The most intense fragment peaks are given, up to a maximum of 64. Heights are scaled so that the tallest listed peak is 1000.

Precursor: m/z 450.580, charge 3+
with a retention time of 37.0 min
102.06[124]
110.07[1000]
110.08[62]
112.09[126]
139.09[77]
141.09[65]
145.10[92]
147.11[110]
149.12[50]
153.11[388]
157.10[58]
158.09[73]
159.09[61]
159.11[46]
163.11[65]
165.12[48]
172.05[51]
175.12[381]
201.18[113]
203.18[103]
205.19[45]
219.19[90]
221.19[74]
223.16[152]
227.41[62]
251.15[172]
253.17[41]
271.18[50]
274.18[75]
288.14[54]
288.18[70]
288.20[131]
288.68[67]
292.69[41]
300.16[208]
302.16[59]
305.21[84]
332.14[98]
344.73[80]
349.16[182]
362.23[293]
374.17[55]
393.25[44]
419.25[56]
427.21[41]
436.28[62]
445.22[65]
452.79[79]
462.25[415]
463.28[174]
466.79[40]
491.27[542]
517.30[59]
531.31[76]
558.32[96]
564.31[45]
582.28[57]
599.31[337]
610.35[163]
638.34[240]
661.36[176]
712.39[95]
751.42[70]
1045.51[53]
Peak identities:
mz,ion
175.12,y1+ +R
349.16,y2+ +C[Propionamide]
462.25,y3+ +L
599.31,y4+ +H
300.16,y4++
712.39,y5+ +L
362.23,b1+ +[iTRAQ8plex]-G
491.27,b2+ +E
638.34,b3+ +F
751.42,b4+ +L
158.09,y1-NH3+
332.14,y2-NH3+
445.22,y3-NH3+
582.28,y4-NH3+
463.28,a2+
610.35,a3+
223.16,int LH-CO
251.15,int LH
288.14,int LC[Propionamide]
102.06,imm E
110.07,imm H
112.09,imm R-NH3
Putative IDs:
1. [iTRAQ8plex]-GEFLHLC[Propionamide]R: fairly confident
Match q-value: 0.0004; Protein match: THO complex subunit 2 (THOC2, A0A452F259); Taxon: Capra hircus; Measured neutral mass: 1348.718 Da

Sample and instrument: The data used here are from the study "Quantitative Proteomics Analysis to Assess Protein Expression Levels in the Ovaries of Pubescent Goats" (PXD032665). Organism of origin: Capra hircus. Sample conditions: strain: Anhui white goat; material: ovary; itraq mix: prepubertal and pubertal ovaries. Protease: trypsin. Spectra from Q Exactive HF.